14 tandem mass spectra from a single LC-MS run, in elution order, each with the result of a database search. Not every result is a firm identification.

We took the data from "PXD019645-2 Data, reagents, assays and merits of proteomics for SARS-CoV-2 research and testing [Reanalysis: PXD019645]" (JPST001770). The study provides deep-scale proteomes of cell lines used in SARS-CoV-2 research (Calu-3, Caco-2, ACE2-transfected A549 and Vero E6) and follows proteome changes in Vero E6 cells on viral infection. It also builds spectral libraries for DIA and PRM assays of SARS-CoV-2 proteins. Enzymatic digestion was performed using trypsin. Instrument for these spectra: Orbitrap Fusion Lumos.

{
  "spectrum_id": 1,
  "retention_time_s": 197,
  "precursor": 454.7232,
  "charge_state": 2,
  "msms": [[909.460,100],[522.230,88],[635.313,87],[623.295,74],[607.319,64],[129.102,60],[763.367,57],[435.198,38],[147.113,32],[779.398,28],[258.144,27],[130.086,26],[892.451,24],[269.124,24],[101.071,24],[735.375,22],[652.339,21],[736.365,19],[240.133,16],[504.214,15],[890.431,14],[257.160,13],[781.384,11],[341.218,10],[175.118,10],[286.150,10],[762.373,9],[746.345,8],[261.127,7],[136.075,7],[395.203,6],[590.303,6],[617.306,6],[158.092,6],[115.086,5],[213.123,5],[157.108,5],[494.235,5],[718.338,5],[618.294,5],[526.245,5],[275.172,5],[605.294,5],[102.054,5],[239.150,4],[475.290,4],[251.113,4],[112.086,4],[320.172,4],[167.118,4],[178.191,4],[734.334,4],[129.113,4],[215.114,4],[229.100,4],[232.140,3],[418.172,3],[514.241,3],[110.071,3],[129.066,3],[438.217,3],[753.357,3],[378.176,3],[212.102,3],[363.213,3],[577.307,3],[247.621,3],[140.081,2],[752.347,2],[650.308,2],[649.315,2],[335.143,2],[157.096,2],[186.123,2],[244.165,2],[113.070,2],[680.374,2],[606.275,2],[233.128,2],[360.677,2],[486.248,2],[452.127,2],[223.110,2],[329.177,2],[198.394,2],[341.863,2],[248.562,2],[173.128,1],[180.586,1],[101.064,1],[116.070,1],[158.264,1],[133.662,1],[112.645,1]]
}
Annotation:
ion	m/z
a1	102.054
immonium R-NH3	112.086
immonium R	129.113
immonium Y	136.075
y1-H2O	157.108
y1-NH3	158.092
y1	175.118
y2-NH3	215.114
y2	232.140
b2-NH3	269.124
b2	286.150
y3-NH3	378.176
y3	395.203
a4	486.248
b4	514.241
y4	526.245
y5-NH3	606.275
y5	623.295
b6	734.334
y6-NH3	762.373
y6	779.398
Peptide: ERPMYGR (almost certain, 99%)
Probably mixed in: RYDSLQK/2 at m/z 455.24, with y1 147.113, y2 275.172, b2 320.172, b3 435.198, y4 475.290, b4 522.230, b5 635.313, b6 763.367

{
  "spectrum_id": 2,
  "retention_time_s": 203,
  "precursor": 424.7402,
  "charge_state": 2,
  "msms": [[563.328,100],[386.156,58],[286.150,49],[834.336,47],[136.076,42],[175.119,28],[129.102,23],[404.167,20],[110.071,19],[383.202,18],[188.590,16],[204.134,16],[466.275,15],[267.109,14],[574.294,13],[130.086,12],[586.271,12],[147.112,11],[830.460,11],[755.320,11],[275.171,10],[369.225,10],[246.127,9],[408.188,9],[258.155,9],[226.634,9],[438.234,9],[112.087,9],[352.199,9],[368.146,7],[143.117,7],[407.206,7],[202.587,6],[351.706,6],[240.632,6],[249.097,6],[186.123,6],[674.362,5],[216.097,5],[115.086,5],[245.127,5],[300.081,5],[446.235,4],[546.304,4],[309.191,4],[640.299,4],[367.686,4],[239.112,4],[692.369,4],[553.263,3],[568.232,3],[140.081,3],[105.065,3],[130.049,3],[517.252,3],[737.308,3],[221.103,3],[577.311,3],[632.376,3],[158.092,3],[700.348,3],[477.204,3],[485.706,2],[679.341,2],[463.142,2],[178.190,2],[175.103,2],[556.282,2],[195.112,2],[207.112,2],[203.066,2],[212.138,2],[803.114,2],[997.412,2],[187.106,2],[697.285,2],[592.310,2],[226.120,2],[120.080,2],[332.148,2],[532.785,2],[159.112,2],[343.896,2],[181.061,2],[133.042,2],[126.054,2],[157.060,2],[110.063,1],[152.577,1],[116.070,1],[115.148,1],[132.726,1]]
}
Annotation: -
Peptide: unidentified

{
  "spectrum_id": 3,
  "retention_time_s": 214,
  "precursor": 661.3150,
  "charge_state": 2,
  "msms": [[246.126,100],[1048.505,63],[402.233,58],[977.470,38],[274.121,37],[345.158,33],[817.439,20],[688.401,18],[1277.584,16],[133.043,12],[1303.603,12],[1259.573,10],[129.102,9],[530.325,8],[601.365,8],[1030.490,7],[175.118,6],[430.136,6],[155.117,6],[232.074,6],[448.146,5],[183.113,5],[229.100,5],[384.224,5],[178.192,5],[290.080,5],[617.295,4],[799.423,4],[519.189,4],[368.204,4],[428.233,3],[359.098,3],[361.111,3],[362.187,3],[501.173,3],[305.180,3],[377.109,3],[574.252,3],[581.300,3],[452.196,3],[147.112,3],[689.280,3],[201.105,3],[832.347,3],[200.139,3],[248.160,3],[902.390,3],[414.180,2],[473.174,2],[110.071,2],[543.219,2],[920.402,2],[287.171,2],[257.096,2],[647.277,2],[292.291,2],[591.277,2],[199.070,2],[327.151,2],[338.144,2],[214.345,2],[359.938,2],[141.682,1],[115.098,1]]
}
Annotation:
ion	m/z
y1-H2O	129.102
a1	133.043
y1	147.112
int AK	200.139
int AC[Carbamidomethyl]	232.074
a2	246.126
y2	248.160
b2	274.121
y3-H2O	287.171
int C[Carbamidomethyl]E	290.080
y3	305.180
b3-H2O	327.151
b3	345.158
int C[Carbamidomethyl]ES-H2O	359.098
int C[Carbamidomethyl]ES	377.109
y4-H2O	384.224
y4	402.233
int AC[Carbamidomethyl]ES	448.146
y5	530.325
y11^2	581.300
y6	601.365
y7	688.401
y8-H2O	799.423
y8	817.439
b8-H2O	902.390
b8	920.402
y9	977.470
y10-H2O	1030.490
y10	1048.505
Peptide: C[Carbamidomethyl]LAC[Carbamidomethyl]ESAKPGTK (almost certain, 99%)

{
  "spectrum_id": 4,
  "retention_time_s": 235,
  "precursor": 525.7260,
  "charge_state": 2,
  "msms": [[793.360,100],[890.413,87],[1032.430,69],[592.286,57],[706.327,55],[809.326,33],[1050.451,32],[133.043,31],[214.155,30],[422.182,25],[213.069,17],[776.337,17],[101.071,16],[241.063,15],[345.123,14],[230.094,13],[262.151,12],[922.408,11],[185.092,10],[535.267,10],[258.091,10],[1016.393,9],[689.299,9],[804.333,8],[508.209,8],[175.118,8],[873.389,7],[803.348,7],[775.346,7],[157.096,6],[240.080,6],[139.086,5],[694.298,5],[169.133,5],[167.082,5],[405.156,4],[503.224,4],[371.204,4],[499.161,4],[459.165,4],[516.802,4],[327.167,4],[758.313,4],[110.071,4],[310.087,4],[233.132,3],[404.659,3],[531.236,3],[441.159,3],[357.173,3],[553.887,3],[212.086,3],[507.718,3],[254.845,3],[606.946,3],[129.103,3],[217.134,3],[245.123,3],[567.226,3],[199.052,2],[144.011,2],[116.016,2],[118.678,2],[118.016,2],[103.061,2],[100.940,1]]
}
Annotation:
ion	m/z
a1	133.043
int PS-CO	157.096
int PS-H2O	167.082
y1	175.118
int PS	185.092
a2	230.094
b2-H2O	240.080
y2-NH3	245.123
b2	258.091
y2	262.151
b3	345.123
y3-NH3	405.156
y3	422.182
b4-H2O	441.159
b4	459.165
b5-NH3	499.161
y4	535.267
y5	592.286
y6-NH3	689.299
y6	706.327
y7-H2O	775.346
y7-NH3	776.337
y7	793.360
y8-NH3	873.389
y8	890.413
p	1050.451
Peptide: C[Carbamidomethyl]PSNGLC[Carbamidomethyl]SR (almost certain, 99%)

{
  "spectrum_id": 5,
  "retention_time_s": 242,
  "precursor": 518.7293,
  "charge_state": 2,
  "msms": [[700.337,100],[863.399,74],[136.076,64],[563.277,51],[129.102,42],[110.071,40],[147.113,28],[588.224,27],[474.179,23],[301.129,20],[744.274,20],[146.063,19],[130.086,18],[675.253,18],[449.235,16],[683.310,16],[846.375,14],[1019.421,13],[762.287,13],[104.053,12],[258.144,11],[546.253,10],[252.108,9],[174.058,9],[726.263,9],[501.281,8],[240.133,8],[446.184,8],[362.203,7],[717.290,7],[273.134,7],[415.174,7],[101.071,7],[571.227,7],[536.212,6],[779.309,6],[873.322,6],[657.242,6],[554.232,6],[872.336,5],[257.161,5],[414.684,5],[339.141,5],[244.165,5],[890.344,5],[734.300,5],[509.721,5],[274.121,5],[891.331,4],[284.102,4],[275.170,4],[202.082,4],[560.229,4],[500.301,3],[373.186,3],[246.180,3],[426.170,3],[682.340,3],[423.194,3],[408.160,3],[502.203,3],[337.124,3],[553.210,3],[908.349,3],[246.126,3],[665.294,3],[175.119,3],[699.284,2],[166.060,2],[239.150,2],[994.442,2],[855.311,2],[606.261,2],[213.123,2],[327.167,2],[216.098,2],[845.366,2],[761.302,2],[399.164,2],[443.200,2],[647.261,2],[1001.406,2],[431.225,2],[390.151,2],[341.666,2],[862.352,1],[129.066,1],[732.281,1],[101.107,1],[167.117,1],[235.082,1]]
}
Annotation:
ion	m/z
immonium Q	101.071
immonium K	101.107
immonium M	104.053
immonium H	110.071
y1-H2O	129.102
y1-NH3	130.086
immonium Y	136.076
a1	146.063
y1	147.113
b1	174.058
int NS	202.082
int SQ	216.098
int HN	252.108
y2-H2O	257.161
y2-NH3	258.144
y5-H2O^2	273.134
y2	275.170
int YH	301.129
b2	337.124
int HNS	339.141
y6-H2O^2	341.666
y3	362.203
int YHN	415.174
y7-H2O^2	423.194
int HNSS	426.170
y4-H2O	431.225
a3	446.184
y4	449.235
b3	474.179
int YHNS	502.203
p-H2O^2	509.721
y5-NH3	546.253
a4	560.229
y5	563.277
b4	588.224
a5	647.261
b5-H2O	657.242
b5	675.253
y6-NH3	683.310
y6	700.337
b6-H2O	744.274
b6	762.287
y7-NH3	846.375
a7	862.352
y7	863.399
b7-H2O	872.336
b7-NH3	873.322
b7	890.344
Peptide: [Acetyl]-MYHNSSQK (almost certain, 99%)

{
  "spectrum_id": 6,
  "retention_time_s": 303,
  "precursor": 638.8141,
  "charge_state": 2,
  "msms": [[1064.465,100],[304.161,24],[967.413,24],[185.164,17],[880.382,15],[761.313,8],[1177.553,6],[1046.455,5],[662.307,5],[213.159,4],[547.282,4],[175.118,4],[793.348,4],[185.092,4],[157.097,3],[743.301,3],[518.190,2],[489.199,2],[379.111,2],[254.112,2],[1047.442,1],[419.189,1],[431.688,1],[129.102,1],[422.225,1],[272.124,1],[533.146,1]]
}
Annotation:
ion	m/z
int PS-CO	157.097
y1	175.118
int PS	185.092
a2	185.164
b2	213.159
int PSS-H2O	254.112
int PSS	272.124
y2	304.161
y3	419.189
y7-H2O^2	431.688
int PSSMD	518.190
y4	547.282
y5	662.307
y6	793.348
y7	880.382
y8	967.413
y9-H2O	1046.455
y9-NH3	1047.442
y9	1064.465
y10	1177.553
Peptide: VLPSSMDKDER (almost certain, 99%)

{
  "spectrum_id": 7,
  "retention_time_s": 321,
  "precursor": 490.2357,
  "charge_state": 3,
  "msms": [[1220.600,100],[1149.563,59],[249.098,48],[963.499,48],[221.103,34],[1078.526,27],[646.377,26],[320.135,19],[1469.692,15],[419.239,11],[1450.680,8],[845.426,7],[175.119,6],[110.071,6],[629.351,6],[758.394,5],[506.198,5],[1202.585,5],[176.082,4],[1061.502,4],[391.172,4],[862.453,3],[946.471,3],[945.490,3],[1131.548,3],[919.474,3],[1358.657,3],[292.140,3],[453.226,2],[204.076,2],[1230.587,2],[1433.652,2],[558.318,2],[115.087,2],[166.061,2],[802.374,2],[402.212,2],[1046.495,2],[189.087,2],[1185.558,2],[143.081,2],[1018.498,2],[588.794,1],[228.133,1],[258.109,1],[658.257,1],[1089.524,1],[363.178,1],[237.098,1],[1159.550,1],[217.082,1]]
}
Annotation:
ion	m/z
immonium H	110.071
int AA-CO	115.087
int AA	143.081
y1	175.119
int TS	189.087
int DT	217.082
a2	221.103
b2	249.098
int AAD	258.109
a3	292.140
b3	320.135
a4	363.178
b4	391.172
y3-NH3	402.212
y3	419.239
y12^3	453.226
b5	506.198
y4-NH3	558.318
y5-NH3	629.351
y5	646.377
y6-NH3	758.394
y7-NH3	845.426
y7	862.453
y8-H2O	945.490
y8-NH3	946.471
y8	963.499
y9-NH3	1061.502
y9	1078.526
y10-H2O	1131.548
y10	1149.563
y11-H2O	1202.585
y11	1220.600
Peptide: [Gln->pyro-Glu]-QHAADTSEARPFR (almost certain, 99%)

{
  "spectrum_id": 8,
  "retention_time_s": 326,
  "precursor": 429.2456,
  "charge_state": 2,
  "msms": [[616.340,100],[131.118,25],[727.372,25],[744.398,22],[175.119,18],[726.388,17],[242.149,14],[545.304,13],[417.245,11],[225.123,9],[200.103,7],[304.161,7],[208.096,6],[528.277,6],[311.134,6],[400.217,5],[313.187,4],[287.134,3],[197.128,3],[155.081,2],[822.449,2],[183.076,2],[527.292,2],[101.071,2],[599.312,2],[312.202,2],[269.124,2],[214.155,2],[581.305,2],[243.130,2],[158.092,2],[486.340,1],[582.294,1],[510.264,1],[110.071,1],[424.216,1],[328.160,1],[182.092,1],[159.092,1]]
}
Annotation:
ion	m/z
immonium Q	101.071
y1-NH3	158.092
y1	175.119
int QA	200.103
a2	214.155
b2-NH3	225.123
b2	242.149
y2-NH3	287.134
y2	304.161
b3	313.187
int QAQ	328.160
y3-NH3	400.217
y3	417.245
b4-NH3	424.216
y4-H2O	527.292
y4-NH3	528.277
y4	545.304
y5-NH3	599.312
y5	616.340
y6-H2O	726.388
y6-NH3	727.372
y6	744.398
Peptide: LQAQLER (almost certain, 99%)

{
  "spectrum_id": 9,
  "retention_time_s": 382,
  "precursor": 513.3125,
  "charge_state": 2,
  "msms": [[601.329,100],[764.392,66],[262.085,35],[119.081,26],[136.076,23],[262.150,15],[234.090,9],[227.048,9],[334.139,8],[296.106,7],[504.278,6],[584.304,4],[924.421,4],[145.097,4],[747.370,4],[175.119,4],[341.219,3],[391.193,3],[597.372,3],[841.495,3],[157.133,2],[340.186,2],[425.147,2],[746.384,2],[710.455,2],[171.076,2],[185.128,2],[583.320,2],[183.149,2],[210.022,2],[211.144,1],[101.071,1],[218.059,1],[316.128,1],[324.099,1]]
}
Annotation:
ion	m/z
a2	157.133
b2	185.128
y3	341.219
y6	597.372
y7	710.455
y8	841.495
Peptide: AIMLGAKPPK (highly likely, 90%)

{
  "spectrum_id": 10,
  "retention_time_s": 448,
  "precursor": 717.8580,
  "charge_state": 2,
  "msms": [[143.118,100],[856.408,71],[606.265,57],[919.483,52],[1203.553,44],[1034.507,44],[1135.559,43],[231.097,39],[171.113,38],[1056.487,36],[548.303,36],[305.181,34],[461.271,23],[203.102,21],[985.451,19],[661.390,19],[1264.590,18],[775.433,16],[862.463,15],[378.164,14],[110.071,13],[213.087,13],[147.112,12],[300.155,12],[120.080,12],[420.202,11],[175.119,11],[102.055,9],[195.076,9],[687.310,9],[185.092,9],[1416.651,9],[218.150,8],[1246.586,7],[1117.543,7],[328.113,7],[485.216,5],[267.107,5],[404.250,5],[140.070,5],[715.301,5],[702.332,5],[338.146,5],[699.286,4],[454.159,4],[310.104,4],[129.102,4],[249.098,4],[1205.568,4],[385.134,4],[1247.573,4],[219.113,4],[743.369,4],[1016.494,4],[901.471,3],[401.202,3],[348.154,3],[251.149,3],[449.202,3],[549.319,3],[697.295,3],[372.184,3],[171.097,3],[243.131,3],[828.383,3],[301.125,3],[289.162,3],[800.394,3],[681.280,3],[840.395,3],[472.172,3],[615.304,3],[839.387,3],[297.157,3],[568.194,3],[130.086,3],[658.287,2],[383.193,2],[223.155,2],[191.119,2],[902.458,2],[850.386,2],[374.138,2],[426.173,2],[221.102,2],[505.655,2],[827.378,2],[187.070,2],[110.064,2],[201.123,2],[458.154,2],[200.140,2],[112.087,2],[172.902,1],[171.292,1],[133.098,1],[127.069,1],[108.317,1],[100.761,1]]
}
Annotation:
ion	m/z
immonium E	102.055
y1-H2O	129.102
y1-NH3	130.086
a2	143.118
y1	147.112
b2	171.113
y2-H2O	200.140
y2-NH3	201.123
int ET-CO	203.102
int ET-H2O	213.087
y2	218.150
int ET	231.097
int IE	243.131
b3	300.155
y3	305.181
int GSNL	372.184
b4-H2O	383.193
b4	401.202
y4	404.250
y5	461.271
y6	548.303
y7	661.390
y8	775.433
y9	862.463
y10-H2O	901.471
y10-NH3	902.458
y10	919.483
y11-H2O	1016.494
y11	1034.507
y12-H2O	1117.543
y12	1135.559
y13-H2O	1246.586
y13-NH3	1247.573
y13	1264.590
Peptide: GIETDGSNLSGVSAK (almost certain, 99%)

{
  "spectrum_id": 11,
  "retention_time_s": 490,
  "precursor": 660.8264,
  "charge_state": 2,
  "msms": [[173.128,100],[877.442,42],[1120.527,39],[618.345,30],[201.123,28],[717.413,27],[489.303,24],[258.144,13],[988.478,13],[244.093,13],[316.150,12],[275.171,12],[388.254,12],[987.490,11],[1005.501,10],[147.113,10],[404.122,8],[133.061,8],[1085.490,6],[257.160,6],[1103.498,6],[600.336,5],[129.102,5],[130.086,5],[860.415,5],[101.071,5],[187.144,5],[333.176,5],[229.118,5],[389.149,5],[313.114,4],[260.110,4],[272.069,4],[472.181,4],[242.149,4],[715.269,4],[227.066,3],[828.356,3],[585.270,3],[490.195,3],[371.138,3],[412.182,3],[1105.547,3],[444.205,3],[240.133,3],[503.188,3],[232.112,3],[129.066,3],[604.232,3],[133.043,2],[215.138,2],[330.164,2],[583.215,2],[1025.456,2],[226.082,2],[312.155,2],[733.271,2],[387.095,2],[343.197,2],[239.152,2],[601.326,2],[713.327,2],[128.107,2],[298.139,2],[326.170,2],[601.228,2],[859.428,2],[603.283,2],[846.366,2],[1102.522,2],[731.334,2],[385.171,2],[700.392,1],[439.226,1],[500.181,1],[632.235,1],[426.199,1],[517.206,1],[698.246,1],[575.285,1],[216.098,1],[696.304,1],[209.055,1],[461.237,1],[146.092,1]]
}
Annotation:
ion	m/z
immonium Q	101.071
y1-H2O	129.102
y1-NH3	130.086
immonium C(cam)	133.043
y1	147.113
a2	173.128
int TL-CO	187.144
b2	201.123
int TL	215.138
int DQ-CO	216.098
int LD	229.118
int LQ	242.149
int DQ	244.093
y2-H2O	257.160
y2-NH3	258.144
y2	275.171
b3-H2O	298.139
int VET-H2O	312.155
b3	316.150
int VET	330.164
int TLQ	343.197
int C[Carbamidomethyl]VE-H2O	371.138
y3	388.254
int C[Carbamidomethyl]VE	389.149
int DQC[Carbamidomethyl]	404.122
b4-H2O	426.199
y7^2	439.226
b4	444.205
y4	489.303
int C[Carbamidomethyl]VET	490.195
int DQC[Carbamidomethyl]V	503.188
int LDQC[Carbamidomethyl]	517.206
y5-H2O	600.336
b5	604.232
y5	618.345
y6-NH3	700.392
y6	717.413
y7-H2O	859.428
y7-NH3	860.415
y7	877.442
y8-H2O	987.490
y8-NH3	988.478
y8	1005.501
y9-H2O	1102.522
y9-NH3	1103.498
y9	1120.527
Peptide: SLDQC[Carbamidomethyl]VETLQK (almost certain, 99%)

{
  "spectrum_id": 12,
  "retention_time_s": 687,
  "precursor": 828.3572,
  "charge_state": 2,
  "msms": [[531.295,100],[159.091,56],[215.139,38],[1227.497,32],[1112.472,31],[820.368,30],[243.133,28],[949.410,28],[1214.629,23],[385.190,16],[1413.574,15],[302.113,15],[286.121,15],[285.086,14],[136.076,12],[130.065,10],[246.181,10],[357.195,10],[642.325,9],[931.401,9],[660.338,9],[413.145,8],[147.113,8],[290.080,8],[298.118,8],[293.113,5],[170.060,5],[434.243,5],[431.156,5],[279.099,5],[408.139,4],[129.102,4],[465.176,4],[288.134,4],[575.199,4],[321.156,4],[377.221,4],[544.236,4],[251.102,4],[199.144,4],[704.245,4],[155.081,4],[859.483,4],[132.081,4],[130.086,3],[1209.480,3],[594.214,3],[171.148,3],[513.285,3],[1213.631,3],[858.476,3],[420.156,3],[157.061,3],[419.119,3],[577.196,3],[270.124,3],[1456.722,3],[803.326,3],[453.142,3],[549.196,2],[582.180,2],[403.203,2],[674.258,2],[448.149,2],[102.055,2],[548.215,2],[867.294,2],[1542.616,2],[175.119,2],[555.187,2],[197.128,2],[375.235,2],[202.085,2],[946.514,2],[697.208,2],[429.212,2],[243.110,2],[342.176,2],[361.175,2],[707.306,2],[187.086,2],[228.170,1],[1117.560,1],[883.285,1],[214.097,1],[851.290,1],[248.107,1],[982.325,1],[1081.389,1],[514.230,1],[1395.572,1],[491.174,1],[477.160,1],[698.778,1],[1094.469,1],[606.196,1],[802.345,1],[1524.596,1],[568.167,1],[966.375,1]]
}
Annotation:
ion	m/z
immonium E	102.055
y1-H2O	129.102
y1-NH3	130.086
immonium Y	136.076
y1	147.113
int PG	155.081
immonium W	159.091
a2	215.139
y2-H2O	228.170
b2	243.133
y2	246.181
int DY-CO	251.102
int DY	279.099
int PGM	286.121
int EC[Carbamidomethyl]	290.080
int YE	293.113
int WD	302.113
y3	377.221
int PGMV	385.190
int DYE	408.139
int EWD-H2O	413.145
int EC[Carbamidomethyl]E	419.119
b3	429.212
int EWD	431.156
y4	434.243
int YEC[Carbamidomethyl]	453.142
int WDY	465.176
y5	531.295
b4	544.236
int DYEC[Carbamidomethyl]	568.167
int EWDY	594.214
y6-H2O	642.325
y6	660.338
y11-NH3^2	698.778
b5	707.306
y7	820.368
y8-H2O	931.401
y8	949.410
y9-H2O	1094.469
y9	1112.472
y10-H2O	1209.480
y10	1227.497
y11-H2O	1395.572
y11	1413.574
y12-H2O	1524.596
y12	1542.616
Peptide: IEWDYEC[Carbamidomethyl]EPGMVK (almost certain, 99%)

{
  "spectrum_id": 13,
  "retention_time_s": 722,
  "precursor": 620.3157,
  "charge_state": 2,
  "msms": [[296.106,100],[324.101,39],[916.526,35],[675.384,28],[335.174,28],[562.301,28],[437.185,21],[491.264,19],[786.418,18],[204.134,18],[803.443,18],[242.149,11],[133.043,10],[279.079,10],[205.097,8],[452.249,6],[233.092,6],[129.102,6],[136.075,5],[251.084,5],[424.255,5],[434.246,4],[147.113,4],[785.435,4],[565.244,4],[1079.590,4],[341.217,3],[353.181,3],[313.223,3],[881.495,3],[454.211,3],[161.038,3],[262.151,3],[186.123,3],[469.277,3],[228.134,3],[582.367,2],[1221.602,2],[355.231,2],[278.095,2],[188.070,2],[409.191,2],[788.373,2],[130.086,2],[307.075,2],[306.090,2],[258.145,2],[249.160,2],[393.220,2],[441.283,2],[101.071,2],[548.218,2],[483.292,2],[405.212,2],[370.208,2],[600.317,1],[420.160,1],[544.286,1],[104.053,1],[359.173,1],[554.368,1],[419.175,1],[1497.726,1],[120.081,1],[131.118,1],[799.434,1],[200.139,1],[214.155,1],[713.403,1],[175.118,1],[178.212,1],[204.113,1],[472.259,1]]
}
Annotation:
ion	m/z
immonium Q	101.071
immonium M	104.053
y1-H2O	129.102
y1-NH3	130.086
a1	133.043
immonium Y	136.075
y1	147.113
y2-H2O	186.123
y2	204.134
int LQ-CO	214.155
int AGV	228.134
int LQ	242.149
a2	296.106
b2-H2O	306.090
b2	324.101
y3	335.174
int LAGV	341.217
int LQL	355.231
int AGVM	359.173
int QLAG	370.208
int YLQ	405.212
a3	409.191
b3-H2O	419.175
y4	434.246
b3	437.185
y5	491.264
b4-NH3	548.218
y6	562.301
b4	565.244
y7	675.384
y8-NH3	786.418
b7-H2O	788.373
y8	803.443
y9	916.526
y10	1079.590
Peptide: C[Carbamidomethyl]YLQLAGVMGK (almost certain, 99%)

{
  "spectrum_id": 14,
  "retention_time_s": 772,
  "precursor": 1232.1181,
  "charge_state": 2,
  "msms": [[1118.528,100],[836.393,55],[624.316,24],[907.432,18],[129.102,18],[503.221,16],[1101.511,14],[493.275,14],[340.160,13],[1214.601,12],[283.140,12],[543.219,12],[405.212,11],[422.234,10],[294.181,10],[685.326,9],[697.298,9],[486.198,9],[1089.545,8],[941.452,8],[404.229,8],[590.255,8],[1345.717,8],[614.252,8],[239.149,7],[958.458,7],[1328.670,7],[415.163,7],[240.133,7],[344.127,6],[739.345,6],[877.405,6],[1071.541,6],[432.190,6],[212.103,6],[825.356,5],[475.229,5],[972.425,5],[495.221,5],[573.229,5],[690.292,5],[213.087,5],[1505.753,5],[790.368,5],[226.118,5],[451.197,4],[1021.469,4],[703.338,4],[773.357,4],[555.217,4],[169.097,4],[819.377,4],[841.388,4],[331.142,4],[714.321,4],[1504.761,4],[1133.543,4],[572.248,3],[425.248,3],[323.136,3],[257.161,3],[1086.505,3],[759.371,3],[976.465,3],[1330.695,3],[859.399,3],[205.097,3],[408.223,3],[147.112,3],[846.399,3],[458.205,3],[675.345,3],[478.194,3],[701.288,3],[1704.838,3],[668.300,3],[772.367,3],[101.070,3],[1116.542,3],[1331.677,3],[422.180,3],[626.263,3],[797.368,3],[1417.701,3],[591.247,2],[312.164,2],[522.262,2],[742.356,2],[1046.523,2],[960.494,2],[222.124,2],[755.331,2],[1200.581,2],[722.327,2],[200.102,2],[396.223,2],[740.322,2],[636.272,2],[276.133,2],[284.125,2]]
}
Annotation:
ion	m/z
immonium Q	101.070
y1-H2O	129.102
y1	147.112
int PA	169.097
int AQ	200.102
int PN	212.103
int PD	213.087
int QP	226.118
b2-H2O	239.149
b2-NH3	240.133
b2	257.161
int QF	276.133
int PNA	283.140
int APD	284.125
y2	294.181
int MAQ	331.142
int PAGN	340.160
int PDM	344.127
int LPNA	396.223
y3-H2O	404.229
y3-NH3	405.212
b4-NH3	408.223
int APDM	415.163
y3	422.234
b4	425.248
y4	493.275
int PNAPD	495.221
int PAGNY	503.221
int PDMAQ	543.219
int PAGNYS	590.255
y5	624.316
int PDMAQF	690.292
y6-NH3	722.327
y6	739.345
b7-NH3	742.356
b7	759.371
y7-NH3	819.377
y7	836.393
b8	846.399
y8	907.432
y9	1021.469
b10	1046.523
y10-NH3	1101.511
b11-NH3	1116.542
y10	1118.528
b11	1133.543
b12-H2O	1214.601
b13-NH3	1328.670
y12	1330.695
b13	1345.717
y13	1417.701
y14	1504.761
y14 13C	1505.753
y16	1704.838
Peptide: KQPAGNYSLSSVLPNAPDMAQFK (almost certain, 99%)